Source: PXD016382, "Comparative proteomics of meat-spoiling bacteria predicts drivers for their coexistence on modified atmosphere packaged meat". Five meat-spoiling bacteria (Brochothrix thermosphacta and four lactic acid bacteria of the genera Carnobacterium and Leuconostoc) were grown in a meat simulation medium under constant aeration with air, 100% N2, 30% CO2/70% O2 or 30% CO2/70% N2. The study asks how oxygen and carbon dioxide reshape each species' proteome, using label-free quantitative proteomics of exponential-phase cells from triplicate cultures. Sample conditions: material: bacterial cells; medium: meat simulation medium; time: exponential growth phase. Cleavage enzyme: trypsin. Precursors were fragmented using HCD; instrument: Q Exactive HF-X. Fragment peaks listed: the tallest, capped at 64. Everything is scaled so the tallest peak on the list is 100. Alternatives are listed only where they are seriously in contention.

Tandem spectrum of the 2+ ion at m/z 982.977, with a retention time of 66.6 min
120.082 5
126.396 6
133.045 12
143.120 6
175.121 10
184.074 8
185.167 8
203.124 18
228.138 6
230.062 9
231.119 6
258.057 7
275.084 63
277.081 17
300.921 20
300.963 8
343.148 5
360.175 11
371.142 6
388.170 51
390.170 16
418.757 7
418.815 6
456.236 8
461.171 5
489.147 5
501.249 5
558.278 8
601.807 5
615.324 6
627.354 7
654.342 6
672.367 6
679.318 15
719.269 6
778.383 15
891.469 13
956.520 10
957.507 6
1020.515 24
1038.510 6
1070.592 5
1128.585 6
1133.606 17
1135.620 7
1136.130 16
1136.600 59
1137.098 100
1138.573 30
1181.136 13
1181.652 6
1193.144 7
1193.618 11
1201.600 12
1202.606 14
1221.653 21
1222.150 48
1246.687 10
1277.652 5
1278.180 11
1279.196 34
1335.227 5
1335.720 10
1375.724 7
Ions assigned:
y1 175.121
y5 679.318
y6 778.383
y7 891.469
y8 1020.515
y9 1133.606
y10 1246.687
y11 1375.724
b2 231.119
b4 461.171
b6 719.269
y8-CH4SO 956.520
y10-NH3++ 615.324
a2 203.124
Proposed sequence: MVDDEELLELVEM(ox)EVR (confidence 99%)
Modifications: oxidation on M13 | Monoisotopic mass: 1963.9118 Da | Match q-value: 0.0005 | Observed mass: 1963.939 Da | Peptide ends: one end was not made by the enzyme | Residues the ladder does not order: M1-V2, E12-V15